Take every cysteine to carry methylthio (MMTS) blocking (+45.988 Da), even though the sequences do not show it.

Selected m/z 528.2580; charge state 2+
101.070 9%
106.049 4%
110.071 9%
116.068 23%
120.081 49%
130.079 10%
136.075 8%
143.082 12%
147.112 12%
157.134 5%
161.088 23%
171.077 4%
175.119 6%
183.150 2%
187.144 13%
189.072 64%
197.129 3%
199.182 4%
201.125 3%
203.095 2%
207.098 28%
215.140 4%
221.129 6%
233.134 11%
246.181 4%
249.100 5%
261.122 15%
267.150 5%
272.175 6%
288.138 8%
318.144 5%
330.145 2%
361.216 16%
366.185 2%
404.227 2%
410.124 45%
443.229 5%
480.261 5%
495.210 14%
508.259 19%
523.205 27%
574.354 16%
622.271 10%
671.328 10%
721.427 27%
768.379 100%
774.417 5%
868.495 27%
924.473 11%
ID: MGVPYCIVK (almost certain)
Mods: only the fixed ones
Bond coverage: 7 of 8
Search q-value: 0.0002
Stretches of unproven order: C6-I7
Assignments: 768.379 [y6]; 189.072 [b2]; 410.124 [PYC internal]; 523.205 [PYCI internal]; 508.259 [y4]; 147.112 [y1]; 924.473 [y8]; 671.328 [y5]; 622.271 [PYCIV internal]; 288.138 [b3]; 136.075 [Imm-Y]; 246.181 [y2]

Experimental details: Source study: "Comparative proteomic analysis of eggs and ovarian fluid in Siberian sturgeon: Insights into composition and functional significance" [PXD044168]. The origin of the sample is Acipenser baerii. Comparative proteomic study of eggs and ovarian fluid collected from the same five hormonally stimulated Siberian sturgeon females in the spawning season. The aim was to characterise the protein composition of both materials and identify differentially abundant proteins and their functions. Digestion was done with trypsin. The mass spectrometer was Orbitrap Exploris 480.